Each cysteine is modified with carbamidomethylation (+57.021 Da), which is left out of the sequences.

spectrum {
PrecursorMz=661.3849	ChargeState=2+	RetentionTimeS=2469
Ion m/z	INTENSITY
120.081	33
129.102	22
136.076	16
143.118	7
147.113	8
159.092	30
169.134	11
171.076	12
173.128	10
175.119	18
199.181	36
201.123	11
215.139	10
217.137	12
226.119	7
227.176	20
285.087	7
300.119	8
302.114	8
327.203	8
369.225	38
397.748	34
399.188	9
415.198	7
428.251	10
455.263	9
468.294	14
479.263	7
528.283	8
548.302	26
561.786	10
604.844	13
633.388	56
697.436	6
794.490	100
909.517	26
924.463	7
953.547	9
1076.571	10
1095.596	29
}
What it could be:
* LLWDPTKVPPR, 0.99
Theoretical neutral mass: 1320.7554 Da
Explained intensity: 61%
Bond coverage: 8 of 10
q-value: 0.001
Precursor neutral mass: 1320.755 Da
Order not fixed by the main ion series: T6-K7
Matched peaks: 175.119: y1, 369.225: y3, 468.294: y4, 697.436: y6, 794.490: y7, 397.748: y7++, 909.517: y8, 455.263: y8++, 1095.596: y9, 548.302: y9++, 604.844: y10++, 227.176: b2, 528.283: b4, 953.547: b8, 199.181: a2, 302.114: internal WD, 327.203: internal PTK, 415.198: internal LWD, 159.092: immonium W

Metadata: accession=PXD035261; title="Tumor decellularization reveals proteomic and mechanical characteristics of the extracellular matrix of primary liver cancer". The sample material stems from Homo sapiens. Digestion enzyme: trypsin. The peptide ions were fragmented by HCD; the mass spectrometer was Orbitrap Fusion Lumos.